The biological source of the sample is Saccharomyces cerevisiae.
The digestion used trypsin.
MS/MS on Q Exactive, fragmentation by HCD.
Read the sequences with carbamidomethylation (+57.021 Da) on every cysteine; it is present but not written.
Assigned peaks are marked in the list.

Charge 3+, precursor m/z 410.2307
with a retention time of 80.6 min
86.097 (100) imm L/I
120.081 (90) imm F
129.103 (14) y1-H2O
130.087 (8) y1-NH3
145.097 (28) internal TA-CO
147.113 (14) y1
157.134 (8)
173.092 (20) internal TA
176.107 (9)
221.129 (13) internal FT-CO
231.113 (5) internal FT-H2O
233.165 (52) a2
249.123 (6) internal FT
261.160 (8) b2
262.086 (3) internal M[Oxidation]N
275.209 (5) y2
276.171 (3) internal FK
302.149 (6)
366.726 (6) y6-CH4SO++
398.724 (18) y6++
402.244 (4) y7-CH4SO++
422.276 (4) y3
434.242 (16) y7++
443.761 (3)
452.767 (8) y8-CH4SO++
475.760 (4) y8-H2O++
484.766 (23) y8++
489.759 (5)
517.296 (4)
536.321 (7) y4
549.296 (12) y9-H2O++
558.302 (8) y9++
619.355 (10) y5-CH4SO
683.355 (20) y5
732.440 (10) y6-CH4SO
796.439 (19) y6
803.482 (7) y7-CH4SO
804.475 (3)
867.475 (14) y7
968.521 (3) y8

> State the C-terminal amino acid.
Lysine (K).

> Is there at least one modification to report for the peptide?
Yes; oxidation on M6.

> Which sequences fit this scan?
LFTAIM[Oxidation]NFKK (confident, 99%)

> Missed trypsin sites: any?
Cleavage was missed after K9, for a total of 1.

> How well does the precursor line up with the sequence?
The theoretical value, m/z 410.2301, yields a relative error of +1.4 ppm.